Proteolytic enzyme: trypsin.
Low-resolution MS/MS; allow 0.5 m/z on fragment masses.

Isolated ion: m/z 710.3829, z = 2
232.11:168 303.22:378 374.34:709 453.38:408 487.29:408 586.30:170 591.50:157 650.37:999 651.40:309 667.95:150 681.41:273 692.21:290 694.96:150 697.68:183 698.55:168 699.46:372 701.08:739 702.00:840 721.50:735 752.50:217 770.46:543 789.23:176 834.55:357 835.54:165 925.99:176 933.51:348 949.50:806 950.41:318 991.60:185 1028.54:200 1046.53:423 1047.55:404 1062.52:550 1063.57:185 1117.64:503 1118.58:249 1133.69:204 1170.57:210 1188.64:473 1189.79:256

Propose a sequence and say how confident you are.
AGSAALDLAYLAAGR
Match confidence: 0.99
Alternatives: none found

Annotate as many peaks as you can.
232.11: y2
303.22: y3
374.34: y4
487.29: y5
650.37: y6
721.50: y7
834.55: y8
949.50: y9
1062.52: y10
1133.69: y11
586.30: b7
699.46: b8
770.46: b9
933.51: b10
1046.53: b11
1117.64: b12
1188.64: b13
453.38: b6-18
681.41: b8-18
752.50: b9-18
1028.54: b11-18
1170.57: b13-18
701.08: precursor-18^2+
651.40: y6 M+1
835.54: y8 M+1
950.41: y9 M+1
1063.57: y10 M+1
1118.58: b12 M+1
1189.79: b13 M+1

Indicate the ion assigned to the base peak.
What appears at m/z 650.37 is y6, namely the last 6 residues (YLAAGR), charge 1+.

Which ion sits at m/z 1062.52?
m/z 1062.52 is labelled y10, which refers to the last 10 residues (LDLAYLAAGR), charge 1+.